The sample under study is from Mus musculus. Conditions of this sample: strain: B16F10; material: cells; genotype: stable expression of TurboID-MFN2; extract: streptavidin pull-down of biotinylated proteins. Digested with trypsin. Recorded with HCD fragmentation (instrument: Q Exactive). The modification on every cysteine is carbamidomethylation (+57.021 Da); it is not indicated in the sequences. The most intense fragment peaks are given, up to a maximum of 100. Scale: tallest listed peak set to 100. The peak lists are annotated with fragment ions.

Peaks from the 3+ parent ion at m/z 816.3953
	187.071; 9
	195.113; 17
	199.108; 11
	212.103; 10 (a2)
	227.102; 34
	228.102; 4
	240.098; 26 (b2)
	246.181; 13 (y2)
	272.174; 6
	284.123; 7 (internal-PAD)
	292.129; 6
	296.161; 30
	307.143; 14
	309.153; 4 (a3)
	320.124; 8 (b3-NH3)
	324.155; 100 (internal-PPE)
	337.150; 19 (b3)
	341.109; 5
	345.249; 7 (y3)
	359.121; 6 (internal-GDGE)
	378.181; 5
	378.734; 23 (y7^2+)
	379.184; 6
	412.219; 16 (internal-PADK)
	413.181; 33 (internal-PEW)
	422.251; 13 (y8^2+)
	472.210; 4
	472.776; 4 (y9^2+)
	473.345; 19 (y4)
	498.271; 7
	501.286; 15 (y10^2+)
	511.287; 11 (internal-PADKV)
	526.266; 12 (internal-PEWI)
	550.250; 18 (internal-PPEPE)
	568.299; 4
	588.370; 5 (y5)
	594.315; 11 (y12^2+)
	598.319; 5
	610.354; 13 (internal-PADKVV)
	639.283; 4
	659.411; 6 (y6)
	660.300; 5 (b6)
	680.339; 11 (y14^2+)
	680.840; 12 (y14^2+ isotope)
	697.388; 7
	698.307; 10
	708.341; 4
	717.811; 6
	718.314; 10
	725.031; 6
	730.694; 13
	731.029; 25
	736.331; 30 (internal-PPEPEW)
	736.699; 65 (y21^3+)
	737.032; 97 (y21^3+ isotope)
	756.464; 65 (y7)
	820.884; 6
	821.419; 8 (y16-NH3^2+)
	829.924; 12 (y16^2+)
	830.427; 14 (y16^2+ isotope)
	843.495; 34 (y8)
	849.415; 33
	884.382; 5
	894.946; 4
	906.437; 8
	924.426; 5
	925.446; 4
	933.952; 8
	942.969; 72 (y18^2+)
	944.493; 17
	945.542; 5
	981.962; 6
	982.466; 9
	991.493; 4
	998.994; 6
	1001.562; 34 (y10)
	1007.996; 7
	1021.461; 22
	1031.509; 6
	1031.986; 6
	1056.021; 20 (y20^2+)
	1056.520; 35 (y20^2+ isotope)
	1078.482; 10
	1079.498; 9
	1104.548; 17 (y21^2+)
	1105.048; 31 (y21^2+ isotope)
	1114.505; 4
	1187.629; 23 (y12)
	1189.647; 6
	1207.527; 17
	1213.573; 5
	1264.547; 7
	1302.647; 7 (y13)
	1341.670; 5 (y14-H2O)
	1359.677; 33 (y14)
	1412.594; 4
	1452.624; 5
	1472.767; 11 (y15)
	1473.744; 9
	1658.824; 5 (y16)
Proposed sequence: [Gln->pyro-Glu]-QQPPEPEWIGDGEGTSPADKVVK
Match confidence: 99%
Modified residues: cyclisation to pyroglutamate on the N-terminus; Calculated mass: 2446.1652 Da; Precursor error: -0.5 ppm; Cleavages seen: 18 of 22